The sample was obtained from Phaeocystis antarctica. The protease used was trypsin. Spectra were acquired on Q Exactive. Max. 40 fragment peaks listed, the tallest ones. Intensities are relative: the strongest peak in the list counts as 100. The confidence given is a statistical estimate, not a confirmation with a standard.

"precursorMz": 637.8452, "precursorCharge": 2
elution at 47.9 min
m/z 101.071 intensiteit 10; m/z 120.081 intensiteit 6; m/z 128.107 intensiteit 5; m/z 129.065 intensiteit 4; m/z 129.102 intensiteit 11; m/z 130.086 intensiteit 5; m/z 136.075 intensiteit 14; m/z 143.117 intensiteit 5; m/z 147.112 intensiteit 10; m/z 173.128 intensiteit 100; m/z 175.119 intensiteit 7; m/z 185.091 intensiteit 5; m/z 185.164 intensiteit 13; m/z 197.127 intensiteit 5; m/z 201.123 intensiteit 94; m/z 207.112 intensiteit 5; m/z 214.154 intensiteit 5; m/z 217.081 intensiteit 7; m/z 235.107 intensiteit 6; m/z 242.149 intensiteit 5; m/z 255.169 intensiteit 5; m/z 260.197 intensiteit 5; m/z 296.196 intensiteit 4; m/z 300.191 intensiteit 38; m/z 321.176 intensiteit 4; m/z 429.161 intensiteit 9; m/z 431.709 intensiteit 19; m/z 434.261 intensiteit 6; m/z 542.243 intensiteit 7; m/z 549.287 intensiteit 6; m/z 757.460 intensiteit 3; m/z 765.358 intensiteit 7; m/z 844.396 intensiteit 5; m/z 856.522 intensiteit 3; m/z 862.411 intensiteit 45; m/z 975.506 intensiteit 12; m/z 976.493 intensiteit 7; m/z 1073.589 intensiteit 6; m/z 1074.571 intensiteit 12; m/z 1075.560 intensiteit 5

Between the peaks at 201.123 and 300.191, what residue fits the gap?
The residue mass of valine (V) is 99.068, which matches the gap of 99.068.

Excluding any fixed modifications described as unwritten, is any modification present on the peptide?
None to report.

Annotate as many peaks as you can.
y1-18 = 129.102, y1-17 = 130.086, y1 = 147.112, a2 = 173.128, PS internal = 185.091, b2 = 201.123, SE internal = 217.081, b3 = 300.191, y3 = 321.176, PSED internal = 429.161, y8(2+) = 431.709, y4 = 434.261, PSEDL internal = 542.243, y5 = 549.287, y7 = 765.358, y8-18 = 844.396, y8 = 862.411, y9 = 975.506, y10 = 1074.571

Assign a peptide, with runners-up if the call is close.
1. TVVLPSEDLSSK [0.99]

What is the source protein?
Ribosomal protein (PANT1444_LOCUS17041, A0A7S0F5E8), residues 148 to 159.

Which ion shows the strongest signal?
m/z 173.128 is a2: the first 2 residues (TV), charge 1+, minus CO.